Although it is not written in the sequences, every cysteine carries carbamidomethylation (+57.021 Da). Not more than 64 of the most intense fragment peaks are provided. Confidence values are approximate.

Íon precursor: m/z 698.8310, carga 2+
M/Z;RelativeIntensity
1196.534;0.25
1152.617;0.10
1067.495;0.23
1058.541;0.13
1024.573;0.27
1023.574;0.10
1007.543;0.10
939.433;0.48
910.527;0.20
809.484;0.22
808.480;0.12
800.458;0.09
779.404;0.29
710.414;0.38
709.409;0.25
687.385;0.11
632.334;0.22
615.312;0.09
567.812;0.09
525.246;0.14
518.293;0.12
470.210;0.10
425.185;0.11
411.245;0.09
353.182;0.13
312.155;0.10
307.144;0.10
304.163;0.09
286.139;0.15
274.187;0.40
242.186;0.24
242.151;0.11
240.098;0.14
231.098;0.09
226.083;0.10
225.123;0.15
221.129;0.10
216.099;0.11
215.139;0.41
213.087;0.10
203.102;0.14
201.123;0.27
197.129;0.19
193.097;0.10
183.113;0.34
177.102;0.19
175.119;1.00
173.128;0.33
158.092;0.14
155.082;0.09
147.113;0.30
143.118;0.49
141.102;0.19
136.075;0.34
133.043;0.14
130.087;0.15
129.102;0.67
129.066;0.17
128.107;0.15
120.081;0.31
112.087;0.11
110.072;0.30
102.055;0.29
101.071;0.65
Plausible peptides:
1. VTEQCFNTLER	99%
Chemical formula: C58H93N17O21S | Share of listed intensity explained: 40% | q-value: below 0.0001 | Measured neutral mass: 1395.647 Da
Marked peaks:
- y1, 175.12
- immonium Q, 101.07
- y7, 939.43
- b2-18, 183.11
- a2, 173.13
- immonium F, 120.08
- immonium E, 102.06
- y6, 779.40
- b2, 201.12
- y9, 1196.53
- y8, 1067.50
- y5, 632.33
- y8-18(2+), 525.25
- immonium C(cam), 133.04
- y1-17, 158.09
- y4, 518.29
- immonium R-17, 112.09
- b3-18, 312.16
- y2, 304.16
- y5-17, 615.31

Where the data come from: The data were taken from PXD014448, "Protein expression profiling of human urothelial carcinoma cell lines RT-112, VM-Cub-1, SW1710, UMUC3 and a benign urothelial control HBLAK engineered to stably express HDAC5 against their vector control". In terms of species, the sample is from Homo sapiens. Experimental condition: strain: HBLAK; material: cultured cells; genotype: empty vector control; health: benign urothelial; medium: CnT-Prime epithelial culture medium. The digestion used trypsin. Acquired on Q Exactive with HCD.